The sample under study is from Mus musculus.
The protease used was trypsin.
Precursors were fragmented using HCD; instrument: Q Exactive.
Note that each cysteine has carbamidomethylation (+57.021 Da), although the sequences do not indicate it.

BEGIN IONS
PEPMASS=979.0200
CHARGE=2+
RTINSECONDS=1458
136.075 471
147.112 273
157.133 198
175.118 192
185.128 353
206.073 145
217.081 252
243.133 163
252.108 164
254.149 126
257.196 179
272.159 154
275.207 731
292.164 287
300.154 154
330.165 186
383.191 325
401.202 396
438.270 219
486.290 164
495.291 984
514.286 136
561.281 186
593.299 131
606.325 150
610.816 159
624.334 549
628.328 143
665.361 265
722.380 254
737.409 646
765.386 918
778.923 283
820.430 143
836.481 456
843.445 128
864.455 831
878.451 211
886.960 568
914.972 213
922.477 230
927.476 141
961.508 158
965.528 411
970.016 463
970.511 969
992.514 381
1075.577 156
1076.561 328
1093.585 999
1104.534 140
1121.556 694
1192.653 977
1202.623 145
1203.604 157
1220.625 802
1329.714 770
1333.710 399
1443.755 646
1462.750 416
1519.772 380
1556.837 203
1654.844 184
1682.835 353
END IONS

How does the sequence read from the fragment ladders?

Precursor m/z 979.0200 at 2+ works out to 1956.025 Da neutral mass.

y series read C-terminus first; origin at water plus a proton (19.018):
y1 147.112: +128.094 = K
y2 275.207: +128.095 = K
y3 438.270: +163.063 = Y
y4 495.291: +57.021 = G
y5 624.334: +129.043 = E
y7 836.481: +212.147 = a gap consistent with L/I + V
y8 965.528: +129.047 = E
y9 1093.585: +128.057 = Q
y10 1192.653: +99.068 = V
y11 1329.714: +137.061 = H
y12 1443.755: +114.041 = N
y13 1556.837: +113.082 = L/I
From the final y ion to the full peptide (MH+): 400.20 = a stretch of undetermined residues

b series (read from the N-terminus; start 1.007, a proton):
b2 185.128: +184.121 = a gap consistent with A + L/I
b3 272.159: +87.031 = S
b4 401.202: +129.043 = E
b5 514.286: +113.084 = L/I
b6 628.328: +114.042 = N
b7 765.386: +137.058 = H
b8 864.455: +99.069 = V
b9 992.514: +128.059 = Q
b10 1121.556: +129.042 = E
b11 1220.625: +99.069 = V
b12 1333.710: +113.085 = L/I
b13 1462.750: +129.040 = E
b14 1519.772: +57.022 = G
b15 1682.835: +163.063 = Y
Delta (MH+ - H2O - last b): 256.19 = tentatively K + K

These steps get as far as <gap 184.121>SELNHVQEVLEGYKK, leaving the gaps open. Any L could be I.

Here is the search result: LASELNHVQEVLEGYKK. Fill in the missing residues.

184.121 Da is LA, whose residues add up to 184.121.
The whole peptide comes to 1956.032 Da, against 1956.025 measured.

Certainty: 0.99
Assigned peaks: immonium Y (136.075), y1 (147.112), a2 (157.133), b2 (185.128), int SE (217.081), int EL (243.133), int NH (252.108), b3-H2O (254.149), y2-H2O (257.196), b3 (272.159), y2 (275.207), int YK (292.164), int LEG (300.154), int SEL (330.165), b4-H2O (383.191), b4 (401.202), y3 (438.270), a5 (486.290), y4 (495.291), b5 (514.286), b10^2+ (561.281), y5-H2O (606.325), b11^2+ (610.816), y5 (624.334), b6 (628.328), y11^2+ (665.361), y12^2+ (722.380), b7 (765.386), y13^2+ (778.923), y7 (836.481), y14^2+ (843.445), b8 (864.455), y15-NH3^2+ (878.451), y15^2+ (886.960), y16^2+ (922.477), y8 (965.528), parent-H2O^2+ (970.016), parent-NH3^2+ (970.511), b9 (992.514), y9-H2O (1075.577), y9-NH3 (1076.561), y9 (1093.585), b10-NH3 (1104.534), b10 (1121.556), y10 (1192.653), b11-H2O (1202.623), b11-NH3 (1203.604), b11 (1220.625), y11 (1329.714), b12 (1333.710), y12 (1443.755), b13 (1462.750), b14 (1519.772), y13 (1556.837), a15 (1654.844), b15 (1682.835)